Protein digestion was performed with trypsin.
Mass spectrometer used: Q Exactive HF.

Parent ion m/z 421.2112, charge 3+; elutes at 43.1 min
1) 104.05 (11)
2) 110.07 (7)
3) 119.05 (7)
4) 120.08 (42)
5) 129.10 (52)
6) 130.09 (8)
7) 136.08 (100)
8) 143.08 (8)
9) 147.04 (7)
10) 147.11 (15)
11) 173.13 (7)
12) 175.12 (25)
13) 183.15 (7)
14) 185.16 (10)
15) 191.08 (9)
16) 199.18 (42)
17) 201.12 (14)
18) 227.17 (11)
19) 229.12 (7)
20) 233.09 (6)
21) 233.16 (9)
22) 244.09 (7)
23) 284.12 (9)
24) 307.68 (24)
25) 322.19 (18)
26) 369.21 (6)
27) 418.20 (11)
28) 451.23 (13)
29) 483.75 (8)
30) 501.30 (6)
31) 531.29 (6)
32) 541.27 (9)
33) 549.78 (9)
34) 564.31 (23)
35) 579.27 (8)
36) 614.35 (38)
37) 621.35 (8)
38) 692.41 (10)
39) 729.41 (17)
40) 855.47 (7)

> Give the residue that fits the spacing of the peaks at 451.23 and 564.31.
The interval measures 113.08 and matches leucine or isoleucine (L/I), residue mass 113.08.

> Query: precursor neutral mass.
1260.612 Da, where the mass equals 3 times (m/z − 1.00728).

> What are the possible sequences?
{"YNEYKLEFR": "confident, 99%"}

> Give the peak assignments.
Imm-F = 120.08 | Imm-Y = 136.08 | y1 = 175.12 | internal-NE = 244.09 | y2 = 322.19 | y3 = 451.23 | y7-H2O^2 = 483.75 | y8-NH3^2 = 541.27 | y8^2 = 549.78 | y4 = 564.31 | y5 = 692.41 | y6 = 855.47